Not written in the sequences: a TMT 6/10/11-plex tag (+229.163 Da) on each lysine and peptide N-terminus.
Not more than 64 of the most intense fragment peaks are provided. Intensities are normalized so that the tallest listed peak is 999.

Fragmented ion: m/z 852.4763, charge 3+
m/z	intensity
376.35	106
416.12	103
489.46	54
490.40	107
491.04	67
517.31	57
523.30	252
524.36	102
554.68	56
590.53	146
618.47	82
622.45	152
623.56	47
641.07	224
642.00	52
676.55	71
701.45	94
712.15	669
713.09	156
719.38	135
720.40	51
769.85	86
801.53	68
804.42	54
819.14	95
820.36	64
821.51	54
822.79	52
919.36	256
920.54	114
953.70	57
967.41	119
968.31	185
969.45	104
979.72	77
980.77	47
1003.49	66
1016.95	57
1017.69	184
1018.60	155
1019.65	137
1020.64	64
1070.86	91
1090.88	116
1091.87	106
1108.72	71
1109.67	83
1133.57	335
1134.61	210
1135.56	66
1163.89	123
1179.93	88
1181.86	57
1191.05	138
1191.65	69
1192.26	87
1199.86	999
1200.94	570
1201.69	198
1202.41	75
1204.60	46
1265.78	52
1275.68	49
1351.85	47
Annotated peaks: y9++ 712.15 | b9 1133.57 | b7 or y13++ 919.36 | y2 523.30 | y7++ or y14-H2O+++ 641.07 | b9 isotope 1134.61 | y3 622.45 | y6++ 590.53 | b5 719.38 | b15++ 967.41 | b17++ 1090.88 | y4++ 490.40 | y1 376.35 | b2 416.12 | y2 isotope 524.36 | y11++ 819.14 | b5-H2O 701.45 | y16++ 1070.86 | y6 1179.93 | y10++ 769.85 | b4 618.47 | y4 979.72 | y5 1108.72 | y8++ 676.55 | b3 517.31 | b5 isotope 720.40 | b11 1275.68 | y8 1351.85 | y4 isotope 980.77 | y3 isotope 623.56 | b10 1204.60
Top hit: GETTTEAVDAATAEKVFK
Estimated probability: 99%
Elemental formula: C104[13C]12H190N23[15N]3O37 | Calculated monoisotopic mass: 2554.4099 Da | Precursor error: -1.1 ppm | Bond coverage: 15 of 17 | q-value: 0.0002 | Order not fixed by the main ion series: G1-E2, E6-A7

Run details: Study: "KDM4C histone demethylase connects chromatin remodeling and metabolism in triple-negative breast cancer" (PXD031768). Sample source (organism): Homo sapiens. The sample: extract: KDM4C chromatin immunoprecipitation (RIME). The sample was digested using trypsin. Note that the data were acquired on LTQ Orbitrap Velos with CID fragmentation. MS2 resolution: low (0.5 m/z tolerance).